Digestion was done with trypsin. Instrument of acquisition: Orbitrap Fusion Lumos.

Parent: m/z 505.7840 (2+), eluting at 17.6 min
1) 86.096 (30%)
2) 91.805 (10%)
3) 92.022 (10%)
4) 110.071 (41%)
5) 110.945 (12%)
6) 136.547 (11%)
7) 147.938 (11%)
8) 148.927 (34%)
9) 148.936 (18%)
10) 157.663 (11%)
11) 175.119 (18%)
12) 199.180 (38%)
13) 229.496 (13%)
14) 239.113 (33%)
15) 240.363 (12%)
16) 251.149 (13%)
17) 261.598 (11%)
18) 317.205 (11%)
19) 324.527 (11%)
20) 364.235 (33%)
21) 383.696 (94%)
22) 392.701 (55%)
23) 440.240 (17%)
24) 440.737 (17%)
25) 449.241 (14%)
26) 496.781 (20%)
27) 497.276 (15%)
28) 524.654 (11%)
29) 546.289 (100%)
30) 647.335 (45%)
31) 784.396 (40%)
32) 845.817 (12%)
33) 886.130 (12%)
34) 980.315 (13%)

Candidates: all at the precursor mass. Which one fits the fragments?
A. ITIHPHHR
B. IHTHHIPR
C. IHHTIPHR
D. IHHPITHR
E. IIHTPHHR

E, peptide IIHTPHHR. Count the b and y ions that match: 3 for A, 3 for B, 3 for C, 3 for D and 7 for E.

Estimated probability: 99%
Fragment matches: 175.119 y1, 449.241 y3, 546.289 y4, 647.335 y5, 784.396 y6, 392.701 y6^2, 364.235 b3, 383.696 y6-H2O^2, 440.240 y7-H2O^2, 199.180 a2, 496.781 parent-H2O^2, 497.276 parent-NH3^2, 239.113 internal HT, 251.149 internal IH, 86.096 imm(L/I), 110.071 imm(H), 440.737 y7-H2O^2 13C